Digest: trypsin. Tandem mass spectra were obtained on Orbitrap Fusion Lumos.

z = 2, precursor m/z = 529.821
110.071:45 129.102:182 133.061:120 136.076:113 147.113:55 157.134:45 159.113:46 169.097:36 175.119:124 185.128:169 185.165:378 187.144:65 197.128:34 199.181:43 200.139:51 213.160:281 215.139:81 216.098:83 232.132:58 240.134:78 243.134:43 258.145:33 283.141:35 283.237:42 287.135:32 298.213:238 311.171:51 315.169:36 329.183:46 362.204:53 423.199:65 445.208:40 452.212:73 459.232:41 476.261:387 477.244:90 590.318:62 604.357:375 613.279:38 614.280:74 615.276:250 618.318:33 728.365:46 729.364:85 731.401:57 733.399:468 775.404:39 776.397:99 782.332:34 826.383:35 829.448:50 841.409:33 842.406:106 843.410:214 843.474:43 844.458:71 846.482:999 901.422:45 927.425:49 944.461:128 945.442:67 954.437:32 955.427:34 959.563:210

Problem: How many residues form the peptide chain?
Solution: Length: 9 residues.

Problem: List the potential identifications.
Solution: VIIEKPFGR (99%)

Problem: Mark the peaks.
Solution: 175.119: y1+, 185.165: a2+, 213.160: b2+, 215.139: internal-IE-CO, 240.134: internal-EK-H2O, 243.134: internal-IE, 258.145: internal-EK, 459.232: y4-NH3+, 476.261: y4+, 604.357: y5+, 733.399: y6+, 846.482: y7+, 959.563: y8+

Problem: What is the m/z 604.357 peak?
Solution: m/z 604.357 = y5+; the last 5 residues (KPFGR), charge 1+.

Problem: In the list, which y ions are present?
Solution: y1, y4, y5, y6, y7 and y8.